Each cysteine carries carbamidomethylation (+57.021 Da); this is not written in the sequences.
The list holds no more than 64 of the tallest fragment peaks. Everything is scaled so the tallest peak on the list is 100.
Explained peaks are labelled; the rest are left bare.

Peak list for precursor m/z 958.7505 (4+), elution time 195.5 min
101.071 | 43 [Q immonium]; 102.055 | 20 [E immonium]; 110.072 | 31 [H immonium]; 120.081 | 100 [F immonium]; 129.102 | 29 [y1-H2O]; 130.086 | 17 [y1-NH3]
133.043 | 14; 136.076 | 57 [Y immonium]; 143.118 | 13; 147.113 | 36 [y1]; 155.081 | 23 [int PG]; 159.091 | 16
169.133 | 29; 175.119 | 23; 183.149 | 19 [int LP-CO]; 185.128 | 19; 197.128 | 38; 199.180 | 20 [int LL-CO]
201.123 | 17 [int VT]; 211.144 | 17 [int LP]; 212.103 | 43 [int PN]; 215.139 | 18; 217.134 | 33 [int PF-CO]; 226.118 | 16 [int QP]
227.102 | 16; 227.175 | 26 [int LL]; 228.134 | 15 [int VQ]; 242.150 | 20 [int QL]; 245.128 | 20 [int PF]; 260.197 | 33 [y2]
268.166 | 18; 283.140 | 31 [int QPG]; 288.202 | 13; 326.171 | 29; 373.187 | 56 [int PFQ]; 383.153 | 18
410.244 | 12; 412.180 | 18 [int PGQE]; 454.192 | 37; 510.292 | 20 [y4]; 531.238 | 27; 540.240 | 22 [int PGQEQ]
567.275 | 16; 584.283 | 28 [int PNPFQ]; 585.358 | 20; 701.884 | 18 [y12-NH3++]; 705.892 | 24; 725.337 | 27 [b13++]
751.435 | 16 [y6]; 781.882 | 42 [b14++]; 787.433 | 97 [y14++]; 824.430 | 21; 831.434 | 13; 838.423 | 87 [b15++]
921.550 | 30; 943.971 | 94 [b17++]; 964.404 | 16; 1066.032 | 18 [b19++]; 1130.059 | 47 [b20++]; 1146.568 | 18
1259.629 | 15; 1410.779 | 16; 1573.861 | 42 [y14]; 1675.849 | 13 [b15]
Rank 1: DGVTRPDSEVQHQLLPNPFQPGQEQLGLLQSYLK - 90%
Modified residues: none
Precursor error: +3.6 ppm
Matched intensity: 71%
From protein: Cell growth regulator with EF hand domain protein 1 (CGREF1, Q99674)
Neutral mass: 3830.973 Da
Stretches of unproven order: D1-Q13, P16-N17, P18-F19, P21-L28, L29-Q30, S31-Y32

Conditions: Origin (species): Homo sapiens. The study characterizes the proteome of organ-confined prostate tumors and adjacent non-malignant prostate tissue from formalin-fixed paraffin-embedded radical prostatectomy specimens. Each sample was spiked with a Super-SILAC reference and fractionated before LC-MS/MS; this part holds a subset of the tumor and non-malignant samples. Recorded for this sample: material: prostate tissue (FFPE radical prostatectomy); extract: whole cell protein extract, SAX fractionated; method: Super-SILAC spike-in reference, Q Exactive. The peptides result from digestion with trypsin. The fragments were produced by HCD.